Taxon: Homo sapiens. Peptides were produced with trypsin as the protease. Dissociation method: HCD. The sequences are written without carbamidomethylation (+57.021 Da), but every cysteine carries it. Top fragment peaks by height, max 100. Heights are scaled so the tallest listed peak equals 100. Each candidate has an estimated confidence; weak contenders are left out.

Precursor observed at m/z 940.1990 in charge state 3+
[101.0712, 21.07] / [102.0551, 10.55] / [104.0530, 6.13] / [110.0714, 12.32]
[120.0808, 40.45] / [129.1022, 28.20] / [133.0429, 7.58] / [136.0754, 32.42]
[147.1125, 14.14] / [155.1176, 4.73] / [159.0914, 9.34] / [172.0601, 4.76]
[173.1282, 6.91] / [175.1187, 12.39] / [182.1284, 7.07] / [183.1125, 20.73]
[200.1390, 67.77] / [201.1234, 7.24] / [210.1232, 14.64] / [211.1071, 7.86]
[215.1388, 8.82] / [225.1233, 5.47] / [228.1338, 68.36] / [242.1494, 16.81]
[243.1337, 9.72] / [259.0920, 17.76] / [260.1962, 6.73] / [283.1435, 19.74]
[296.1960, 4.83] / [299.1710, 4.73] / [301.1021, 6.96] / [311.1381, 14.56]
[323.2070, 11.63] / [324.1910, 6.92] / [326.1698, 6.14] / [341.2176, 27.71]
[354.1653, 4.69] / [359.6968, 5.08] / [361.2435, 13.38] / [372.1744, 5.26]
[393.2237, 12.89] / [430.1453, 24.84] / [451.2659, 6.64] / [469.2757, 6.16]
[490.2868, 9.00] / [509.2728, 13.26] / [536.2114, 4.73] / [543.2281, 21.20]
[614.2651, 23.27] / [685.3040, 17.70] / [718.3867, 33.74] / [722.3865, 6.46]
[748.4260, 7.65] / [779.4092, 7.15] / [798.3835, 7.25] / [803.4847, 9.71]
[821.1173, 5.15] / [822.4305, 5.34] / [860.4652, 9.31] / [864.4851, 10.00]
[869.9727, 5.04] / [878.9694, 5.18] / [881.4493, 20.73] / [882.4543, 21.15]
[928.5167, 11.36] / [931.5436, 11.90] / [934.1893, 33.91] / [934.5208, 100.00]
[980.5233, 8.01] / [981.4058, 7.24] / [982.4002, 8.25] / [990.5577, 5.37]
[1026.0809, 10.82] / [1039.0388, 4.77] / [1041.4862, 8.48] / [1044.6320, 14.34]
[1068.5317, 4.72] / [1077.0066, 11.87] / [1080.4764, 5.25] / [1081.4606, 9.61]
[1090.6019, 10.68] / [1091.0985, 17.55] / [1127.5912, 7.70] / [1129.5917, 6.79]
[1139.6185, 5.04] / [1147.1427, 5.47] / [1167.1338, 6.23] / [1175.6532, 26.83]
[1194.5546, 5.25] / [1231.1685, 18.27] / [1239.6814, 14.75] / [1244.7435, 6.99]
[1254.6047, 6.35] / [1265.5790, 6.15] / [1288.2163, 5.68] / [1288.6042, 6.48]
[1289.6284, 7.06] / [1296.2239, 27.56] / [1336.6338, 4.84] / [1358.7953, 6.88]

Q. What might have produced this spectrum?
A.
* QVIQGLEALKNEHNSILQSLLETLK [0.99]

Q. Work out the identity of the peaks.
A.
precursor-NH3³⁺: 934.5208
b2: 228.1338
a2: 200.1390
precursor-H2O³⁺: 934.1893
y1-H2O: 129.1022
b3: 341.2176
y23²⁺: 1296.2239
y21²⁺: 1175.6532
a1: 101.0712
internal SI-H2O: 183.1125
y22-NH3²⁺: 1231.1685
y19²⁺ isotope: 1091.0985
internal IQ: 242.1494
y22²⁺: 1239.6814
b2-H2O: 210.1232
y9: 1044.6320
y1: 147.1125
y3: 361.2435
b5-NH3: 509.2728
imm. H: 110.0714
y8: 931.5436
b3-H2O: 323.2070
y18²⁺: 1026.0809
y19²⁺: 1090.6019
imm. E: 102.0551
y23³⁺: 864.4851
internal LE: 243.1337
y7: 803.4847
y4: 490.2868
internal TL: 215.1388
b2-NH3: 211.1071
y13²⁺: 748.4260
internal SI: 201.1234
b14-NH3²⁺: 779.4092
y11: 1244.7435
b3-NH3: 324.1910
internal SI-CO: 173.1282
y12: 1358.7953
y2: 260.1962
b4-H2O: 451.2659
b13-NH3²⁺: 722.3865
y21-NH3²⁺: 1167.1338
b4: 469.2757
internal LE-H2O: 225.1233
y20²⁺: 1147.1427
y17²⁺: 990.5577
b8-NH3: 822.4305
b16-H2O²⁺: 878.9694
y15²⁺: 869.9727
internal IQG: 299.1710